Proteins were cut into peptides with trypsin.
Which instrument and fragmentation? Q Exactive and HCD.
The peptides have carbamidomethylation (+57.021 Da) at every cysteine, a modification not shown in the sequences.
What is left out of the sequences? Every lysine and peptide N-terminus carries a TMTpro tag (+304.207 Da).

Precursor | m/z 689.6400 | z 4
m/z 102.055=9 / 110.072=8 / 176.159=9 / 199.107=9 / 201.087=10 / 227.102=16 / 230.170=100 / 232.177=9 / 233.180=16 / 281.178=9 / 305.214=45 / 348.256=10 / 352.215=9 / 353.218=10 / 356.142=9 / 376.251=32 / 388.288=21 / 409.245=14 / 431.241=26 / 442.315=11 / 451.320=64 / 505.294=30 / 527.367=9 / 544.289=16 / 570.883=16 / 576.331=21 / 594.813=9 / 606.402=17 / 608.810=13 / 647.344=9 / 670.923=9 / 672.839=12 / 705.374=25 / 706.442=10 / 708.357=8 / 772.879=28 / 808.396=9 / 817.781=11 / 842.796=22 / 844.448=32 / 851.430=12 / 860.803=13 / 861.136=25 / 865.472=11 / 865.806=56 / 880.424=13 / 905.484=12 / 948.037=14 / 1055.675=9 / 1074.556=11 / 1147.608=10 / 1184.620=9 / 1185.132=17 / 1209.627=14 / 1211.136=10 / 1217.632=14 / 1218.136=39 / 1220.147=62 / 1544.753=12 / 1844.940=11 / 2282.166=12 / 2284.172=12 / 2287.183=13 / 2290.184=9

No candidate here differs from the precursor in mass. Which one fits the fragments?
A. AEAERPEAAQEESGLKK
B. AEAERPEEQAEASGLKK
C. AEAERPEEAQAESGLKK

B

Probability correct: 0.99
Ions assigned: 102.055 [imm. E] | 305.214 [cleaved tag] | 348.256 [a(1)] | 356.142 [internal PEE] | 376.251 [b(1)] | 431.241 [b(5) 2+] | 442.315 [y(2) 2+] | 451.320 [y(1)] | 505.294 [b(2)] | 527.367 [y(4) 2+] | 544.289 [b(7) 2+] | 570.883 [y(5) 2+] | 576.331 [b(3)] | 606.402 [y(6) 2+] | 608.810 [b(8) 2+] | 670.923 [y(7) 2+] | 672.839 [b(9) 2+] | 705.374 [b(4)] | 706.442 [y(8) 2+] | 708.357 [b(10) 2+] | 772.879 [b(11) 2+] | 808.396 [b(12) 2+] | 844.448 [b(5)-NH3] | 880.424 [b(14) 2+] | 948.037 [y(12) 2+] | 1544.753 [b(11)]